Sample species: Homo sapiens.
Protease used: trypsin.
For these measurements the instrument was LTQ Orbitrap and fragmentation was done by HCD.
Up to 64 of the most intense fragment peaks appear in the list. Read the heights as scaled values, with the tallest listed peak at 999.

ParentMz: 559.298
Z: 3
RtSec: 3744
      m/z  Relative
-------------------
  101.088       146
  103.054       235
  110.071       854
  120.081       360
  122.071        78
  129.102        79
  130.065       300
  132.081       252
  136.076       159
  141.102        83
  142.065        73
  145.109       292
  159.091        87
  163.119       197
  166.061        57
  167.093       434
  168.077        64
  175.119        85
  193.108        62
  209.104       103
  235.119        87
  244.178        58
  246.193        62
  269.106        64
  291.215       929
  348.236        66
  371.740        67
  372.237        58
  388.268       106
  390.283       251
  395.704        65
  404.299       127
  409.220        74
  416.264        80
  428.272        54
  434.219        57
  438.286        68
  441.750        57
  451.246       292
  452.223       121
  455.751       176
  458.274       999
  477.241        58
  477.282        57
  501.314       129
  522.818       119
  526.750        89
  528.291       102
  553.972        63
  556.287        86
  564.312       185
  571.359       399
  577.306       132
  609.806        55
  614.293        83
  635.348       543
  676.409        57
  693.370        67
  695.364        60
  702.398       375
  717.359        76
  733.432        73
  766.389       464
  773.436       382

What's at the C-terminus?
Residue: glutamate (E).

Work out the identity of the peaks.
477.282: y2
564.312: y3
635.348: y4
766.389: y5
609.806: y9++
244.178: b1
458.274: b3
571.359: b4
702.398: b5
773.436: b6
455.751: b7++
209.104: int(AH)
269.106: int(HM)
110.071: immonium H
145.109: cleaved tag

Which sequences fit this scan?
(itraq4)-VVDLMAHMASK(itraq4)E(cam) (fairly high)

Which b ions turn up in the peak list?
b1, b3, b4, b5, b6 and b7.

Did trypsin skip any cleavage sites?
1 left uncut: after K11.

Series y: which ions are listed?
y2, y3, y4, y5 and y9.

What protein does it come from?
Glyceraldehyde-3-phosphate dehydrogenase (GAPDH, P04406), residues 324 to 335.